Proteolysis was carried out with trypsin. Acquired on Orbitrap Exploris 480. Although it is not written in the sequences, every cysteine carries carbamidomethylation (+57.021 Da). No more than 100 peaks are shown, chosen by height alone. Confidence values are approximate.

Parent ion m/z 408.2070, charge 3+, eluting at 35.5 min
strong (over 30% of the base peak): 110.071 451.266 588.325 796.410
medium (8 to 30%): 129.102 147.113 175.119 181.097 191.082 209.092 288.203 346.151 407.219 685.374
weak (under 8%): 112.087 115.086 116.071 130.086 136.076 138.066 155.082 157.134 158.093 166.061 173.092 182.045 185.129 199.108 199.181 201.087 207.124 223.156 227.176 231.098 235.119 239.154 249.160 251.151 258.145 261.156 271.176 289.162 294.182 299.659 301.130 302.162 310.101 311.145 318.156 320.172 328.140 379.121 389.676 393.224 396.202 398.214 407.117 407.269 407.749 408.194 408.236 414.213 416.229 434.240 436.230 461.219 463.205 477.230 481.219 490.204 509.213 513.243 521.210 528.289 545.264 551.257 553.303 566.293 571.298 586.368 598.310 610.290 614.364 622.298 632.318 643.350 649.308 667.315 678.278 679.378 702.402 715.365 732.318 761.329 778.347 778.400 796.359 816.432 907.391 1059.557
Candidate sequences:
1. ILAEEGPDHNK - confident, 99%
Modifications: none
Elemental formula: C52H83N15O19
Calculated mass: 1221.5990 Da
Precursor error: +0.2 ppm
Bond coverage: 9 of 10
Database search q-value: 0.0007
Measured neutral mass: 1221.599 Da
Matched peaks: 110.07 [imm. H] | 129.10 [y_1-H2O] | 130.09 [y_1-NH3] | 147.11 [y_1] | 199.18 [a_2] | 227.18 [b_2] | 261.16 [y_2] | 389.68 [y_7-H2O++] | 398.21 [y_3] | 463.21 [y_8++] | 490.20 [y_9-NH3++] | 513.24 [y_4] | 610.29 [y_5] | 649.31 [y_6-H2O] | 667.32 [y_6] | 778.35 [y_7-H2O] | 796.36 [y_7] | 907.39 [y_8-H2O]